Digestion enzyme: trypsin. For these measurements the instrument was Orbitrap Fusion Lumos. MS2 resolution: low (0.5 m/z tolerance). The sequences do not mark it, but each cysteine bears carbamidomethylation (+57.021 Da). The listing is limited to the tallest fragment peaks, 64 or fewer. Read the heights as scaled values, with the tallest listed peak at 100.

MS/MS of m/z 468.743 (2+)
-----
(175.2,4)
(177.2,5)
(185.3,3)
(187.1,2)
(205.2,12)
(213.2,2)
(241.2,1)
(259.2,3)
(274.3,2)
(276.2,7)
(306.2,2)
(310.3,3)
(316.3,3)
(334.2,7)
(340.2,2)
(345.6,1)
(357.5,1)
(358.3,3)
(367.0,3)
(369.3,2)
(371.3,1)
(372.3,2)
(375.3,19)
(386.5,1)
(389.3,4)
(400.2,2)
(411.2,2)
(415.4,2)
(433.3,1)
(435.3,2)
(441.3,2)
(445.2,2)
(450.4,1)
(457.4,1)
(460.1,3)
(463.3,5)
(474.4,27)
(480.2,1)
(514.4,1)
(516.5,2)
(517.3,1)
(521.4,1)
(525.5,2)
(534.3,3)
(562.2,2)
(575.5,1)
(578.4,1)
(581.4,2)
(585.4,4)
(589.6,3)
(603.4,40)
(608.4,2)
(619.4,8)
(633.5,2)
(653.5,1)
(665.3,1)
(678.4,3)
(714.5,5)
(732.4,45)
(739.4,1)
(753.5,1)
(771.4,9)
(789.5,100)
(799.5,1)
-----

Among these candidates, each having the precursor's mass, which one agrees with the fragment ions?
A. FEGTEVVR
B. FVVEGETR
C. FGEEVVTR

C, which is FGEEVVTR. A count of matched b and y ions gives 6 for A, 4 for B and 12 for C.

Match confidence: 99%
Matched peaks: 175.2 y1; 177.2 a2; 187.1 b2-H2O; 205.2 b2; 259.2 y2-NH3; 276.2 y2; 316.3 b3-H2O; 334.2 b3; 358.3 y3-NH3; 375.3 y3; 463.3 b4; 474.4 y4; 534.3 a5; 562.2 b5; 585.4 y5-H2O; 603.4 y5; 714.5 y6-H2O; 732.4 y6; 771.4 y7-H2O; 789.5 y7